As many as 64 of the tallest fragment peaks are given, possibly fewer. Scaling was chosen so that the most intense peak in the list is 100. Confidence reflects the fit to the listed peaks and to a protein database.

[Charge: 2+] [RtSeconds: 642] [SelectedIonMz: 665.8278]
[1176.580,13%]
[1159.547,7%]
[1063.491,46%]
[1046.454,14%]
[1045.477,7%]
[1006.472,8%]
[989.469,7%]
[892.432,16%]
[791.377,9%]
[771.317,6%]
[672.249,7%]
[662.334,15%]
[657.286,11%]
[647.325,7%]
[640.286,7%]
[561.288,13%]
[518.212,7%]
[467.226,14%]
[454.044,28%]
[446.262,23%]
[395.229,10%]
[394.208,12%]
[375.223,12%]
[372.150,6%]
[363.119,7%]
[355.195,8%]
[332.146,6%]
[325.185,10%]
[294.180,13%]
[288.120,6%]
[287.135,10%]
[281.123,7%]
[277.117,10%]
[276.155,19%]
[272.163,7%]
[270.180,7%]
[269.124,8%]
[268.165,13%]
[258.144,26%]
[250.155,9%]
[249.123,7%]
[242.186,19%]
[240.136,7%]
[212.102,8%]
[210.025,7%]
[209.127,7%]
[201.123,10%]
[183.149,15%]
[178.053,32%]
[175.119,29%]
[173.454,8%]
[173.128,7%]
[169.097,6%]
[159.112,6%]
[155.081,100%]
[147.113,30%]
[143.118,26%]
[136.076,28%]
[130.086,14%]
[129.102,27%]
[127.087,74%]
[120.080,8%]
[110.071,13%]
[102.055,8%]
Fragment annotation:
mz,ion
147.113,y(1) +K
276.155,y(2) +E
375.223,y(3) +V
446.262,y(4) +A
561.288,y(5) +D
662.334,y(6) +T
791.377,y(7) +E
892.432,y(8) +T
1006.472,y(9) +N
325.185,b(3) +PLN
129.102,y(1)-H2O
130.086,y(1)-NH3
258.144,y(2)-H2O
183.149,a(2)
288.120,int(TDA)
332.146,int(TET)
102.055,immonium E
Sequence: PLNNTETDAVEK [0.99]
Mods: none
Molecular formula: C55H91N15O23
Error: -0.1 ppm
Matched intensity: 26%
Bonds covered: 9 of 11
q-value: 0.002
Termini: one end was not made by the enzyme
Residues whose order the peaks leave open: P1-N3

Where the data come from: Cleavage enzyme: trypsin. Fragmentation was carried out by HCD, with Q Exactive as the instrument.